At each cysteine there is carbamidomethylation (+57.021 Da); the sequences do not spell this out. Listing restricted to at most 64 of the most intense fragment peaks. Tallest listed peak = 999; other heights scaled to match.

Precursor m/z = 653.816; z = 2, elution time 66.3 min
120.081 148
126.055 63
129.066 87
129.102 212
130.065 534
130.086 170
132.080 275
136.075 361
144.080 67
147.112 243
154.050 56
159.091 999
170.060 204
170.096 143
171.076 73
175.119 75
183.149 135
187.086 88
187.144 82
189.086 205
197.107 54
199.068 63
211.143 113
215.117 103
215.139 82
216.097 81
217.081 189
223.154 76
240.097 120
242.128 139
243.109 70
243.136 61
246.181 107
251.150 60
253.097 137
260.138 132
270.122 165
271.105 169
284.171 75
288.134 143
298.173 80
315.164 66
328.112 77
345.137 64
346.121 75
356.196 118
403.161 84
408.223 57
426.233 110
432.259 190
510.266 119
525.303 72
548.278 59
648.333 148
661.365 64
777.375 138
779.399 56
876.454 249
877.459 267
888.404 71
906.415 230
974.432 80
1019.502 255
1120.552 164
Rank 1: WTIEESEWVK
How sure: 99%
Not ruled out: none in contention
Modified residues: none; Theoretical neutral mass: 1305.6241 Da; Share of listed intensity explained: 39%; Cleavages seen: 8 of 9; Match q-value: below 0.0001; Protein: Telomeric repeat-binding factor 2 (Terf2, O35144); Location: 491-500; Taxon: Mus musculus; Precursor neutral mass: 1305.617 Da
Annotation: y1-H2O 129.102; y1-NH3 130.086; y1 147.112; imm. W 159.091; y2 246.181; a2 260.138; b2-H2O 270.122; b2 288.134; int(EES-H2O) 328.112; int(EES) 346.121; int(SEW) 403.161; y3 432.259; y5 648.333; y6 777.375; y7-H2O 888.404; y7 906.415; y8 1019.502; y9 1120.552

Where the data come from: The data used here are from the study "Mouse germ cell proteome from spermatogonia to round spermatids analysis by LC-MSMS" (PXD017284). The origin of the sample is Mus musculus. Sample details: material: male germ cells; fraction: fraction 1. Digested with trypsin. Instrument: Q Exactive HF, HCD.